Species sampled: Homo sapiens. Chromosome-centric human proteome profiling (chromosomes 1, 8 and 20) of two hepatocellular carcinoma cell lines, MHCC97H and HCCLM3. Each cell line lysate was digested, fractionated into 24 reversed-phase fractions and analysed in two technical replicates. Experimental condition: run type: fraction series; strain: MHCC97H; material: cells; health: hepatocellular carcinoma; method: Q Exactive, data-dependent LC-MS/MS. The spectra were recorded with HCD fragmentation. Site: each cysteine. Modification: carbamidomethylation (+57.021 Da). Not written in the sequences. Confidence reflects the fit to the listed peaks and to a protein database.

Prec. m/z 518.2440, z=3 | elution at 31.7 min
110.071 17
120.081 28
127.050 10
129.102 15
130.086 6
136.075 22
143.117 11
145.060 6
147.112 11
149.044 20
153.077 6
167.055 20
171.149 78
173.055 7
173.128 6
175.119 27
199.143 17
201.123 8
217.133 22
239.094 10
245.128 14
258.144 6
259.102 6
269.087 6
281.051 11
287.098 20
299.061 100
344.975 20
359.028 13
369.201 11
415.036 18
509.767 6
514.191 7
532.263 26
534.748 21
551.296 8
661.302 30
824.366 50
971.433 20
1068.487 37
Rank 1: VVN(deam)GNPFYEYGHR (very likely, 85%); else VVNGN(deam)PFYEYGHR (long shot, 15%)
Mods: deamidation on N3
Elemental formula: C71H97N19O21
Monoisotopic mass: 1551.7106 Da
Mass error: -0.3 ppm
Matched intensity: 58%
Bonds covered: 8 of 12
Protein: Galectin-4 (LGALS4, P56470)
Position in protein: 115-127
Stretches of unproven order: N3-N5, G11-H12
Ions assigned, assuming the first: 110.07 [imm. H], 120.08 [imm. F], 136.08 [imm. Y], 145.06 [int. N(deam)G-28], 171.15 [a2], 173.06 [int. N(deam)G], 175.12 [y1], 199.14 [b2], 217.13 [int. PF-28], 245.13 [int. PF], 287.10 [int. N(deam)GN], 369.20 [y3], 532.26 [y4], 534.75 [y8^2], 661.30 [y5], 824.37 [y6], 971.43 [y7], 1068.49 [y8]